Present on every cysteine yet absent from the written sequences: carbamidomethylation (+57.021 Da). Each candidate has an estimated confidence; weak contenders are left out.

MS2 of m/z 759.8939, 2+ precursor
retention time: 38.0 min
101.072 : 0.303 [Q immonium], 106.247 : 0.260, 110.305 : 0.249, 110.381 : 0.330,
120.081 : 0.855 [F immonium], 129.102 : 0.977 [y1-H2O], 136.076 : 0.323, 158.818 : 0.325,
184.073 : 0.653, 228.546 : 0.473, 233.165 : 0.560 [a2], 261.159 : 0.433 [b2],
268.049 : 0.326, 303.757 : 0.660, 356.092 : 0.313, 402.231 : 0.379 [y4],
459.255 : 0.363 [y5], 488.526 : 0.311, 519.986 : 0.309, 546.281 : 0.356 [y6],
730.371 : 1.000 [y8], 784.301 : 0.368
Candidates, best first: {"FLTEQGLPSSGPASK": "90%"}
Chemical formula: C67H107N17O23; Calculated mass: 1517.7726 Da; Precursor mass error: +0.4 ppm; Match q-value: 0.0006; Organism: Drosophila melanogaster; Residues whose order the peaks leave open: F1-L2, T3-L7, P8-S9, P12-K15

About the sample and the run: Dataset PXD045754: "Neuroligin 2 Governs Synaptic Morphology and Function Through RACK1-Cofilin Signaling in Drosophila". The biological material was derived from Drosophila melanogaster. Recorded for this sample: extract: affinity pull-down. The peptides come from proteins digested with trypsin. Acquisition details: instrument Q Exactive, fragmentation HCD.